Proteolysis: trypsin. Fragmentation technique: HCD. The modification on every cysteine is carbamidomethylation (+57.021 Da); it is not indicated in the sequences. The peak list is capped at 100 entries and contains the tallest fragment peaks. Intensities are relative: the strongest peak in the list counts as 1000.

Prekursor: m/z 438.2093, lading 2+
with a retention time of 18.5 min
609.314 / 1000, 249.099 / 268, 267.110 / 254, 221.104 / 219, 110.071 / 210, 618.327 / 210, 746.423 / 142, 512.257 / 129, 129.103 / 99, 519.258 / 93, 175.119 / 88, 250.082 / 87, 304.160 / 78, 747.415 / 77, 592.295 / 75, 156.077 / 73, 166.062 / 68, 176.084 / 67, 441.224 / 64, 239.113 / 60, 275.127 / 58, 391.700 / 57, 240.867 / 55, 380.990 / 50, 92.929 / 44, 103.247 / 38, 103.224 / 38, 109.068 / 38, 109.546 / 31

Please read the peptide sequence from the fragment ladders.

The precursor, m/z 438.2093 with charge state 2+, has neutral mass 874.404 Da.

We read the y series from the C-terminus, starting from water plus a proton (19.018):
y1 175.119: +156.101 = R
y2 304.160: +129.041 = E
y3 441.224: +137.064 = H
y4 512.257: +71.033 = A
y5 609.314: +97.057 = P
From the end of the y ladder to the whole peptide (MH+): 266.10 = a gap that could be E + H

These steps get as far as {266.10}PAHER, leaving the gaps open.

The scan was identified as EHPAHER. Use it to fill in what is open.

266.10 Da is EH, whose residues add up to 266.102.
Peptide mass: 874.405 Da (calculated).

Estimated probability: 99%
Annotation:
| m/z | ion |
|---|---|
| 110.071 | H immonium |
| 175.119 | y1 |
| 239.113 | a2 |
| 249.099 | b2-H2O |
| 267.110 | b2 |
| 304.160 | y2 |
| 441.224 | y3 |
| 512.257 | y4 |
| 592.295 | y5-NH3 |
| 609.314 | y5 |